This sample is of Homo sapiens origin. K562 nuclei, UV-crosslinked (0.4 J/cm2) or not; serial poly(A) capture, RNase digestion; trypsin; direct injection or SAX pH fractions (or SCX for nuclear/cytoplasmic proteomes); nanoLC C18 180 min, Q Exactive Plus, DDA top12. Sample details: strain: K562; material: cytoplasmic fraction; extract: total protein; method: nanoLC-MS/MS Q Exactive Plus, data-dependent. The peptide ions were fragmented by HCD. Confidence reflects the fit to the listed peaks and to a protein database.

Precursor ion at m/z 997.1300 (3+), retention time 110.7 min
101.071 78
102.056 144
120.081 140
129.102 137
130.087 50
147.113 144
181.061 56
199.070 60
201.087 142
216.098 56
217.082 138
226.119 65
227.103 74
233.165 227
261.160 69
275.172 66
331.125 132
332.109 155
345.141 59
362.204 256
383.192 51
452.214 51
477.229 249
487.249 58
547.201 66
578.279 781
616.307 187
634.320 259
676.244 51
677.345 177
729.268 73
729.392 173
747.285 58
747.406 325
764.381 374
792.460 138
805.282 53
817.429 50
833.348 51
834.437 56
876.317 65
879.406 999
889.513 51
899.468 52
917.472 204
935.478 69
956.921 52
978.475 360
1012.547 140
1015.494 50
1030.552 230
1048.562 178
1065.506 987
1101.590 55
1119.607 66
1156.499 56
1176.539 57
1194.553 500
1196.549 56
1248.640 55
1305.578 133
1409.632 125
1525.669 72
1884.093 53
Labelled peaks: 147.113: y1, 275.172: y2, 362.204: y3, 477.229: y4, 578.279: y5, 677.345: y6, 764.381: y7, 879.406: y8, 978.475: y9, 1065.506: y10, 1194.553: y11, 1409.632: y13, 261.160: b2, 634.320: b6, 747.406: b7, 834.437: b8, 935.478: b9, 1048.562: b10, 1119.607: b11, 1248.640: b12, 129.102: y1-H2O, 130.087: y1-NH3, 1176.539: y11-H2O, 1305.578: y12-NH3, 616.307: b6-H2O, 729.392: b7-H2O, 917.472: b9-H2O, 1030.552: b10-H2O, 1101.590: b11-H2O, 233.165: a2, 199.070: internal-ES-H2O, 201.087: internal-AE, 216.098: internal-SQ, 217.082: internal-ES, 331.125: internal-DSQ, 332.109: internal-SED, 345.141: internal-SQE, 101.071: imm. Q, 102.056: imm. E, 120.081: imm. F
Top hit: LFSGTQISTIAESEDSQESVDSVTDSQK as its M+1 isotope (90%)
Modifications: none; Theoretical neutral mass: 2987.3731 Da; Matched intensity: 85%; Precursor neutral mass: 2988.368 Da (M+1 peak)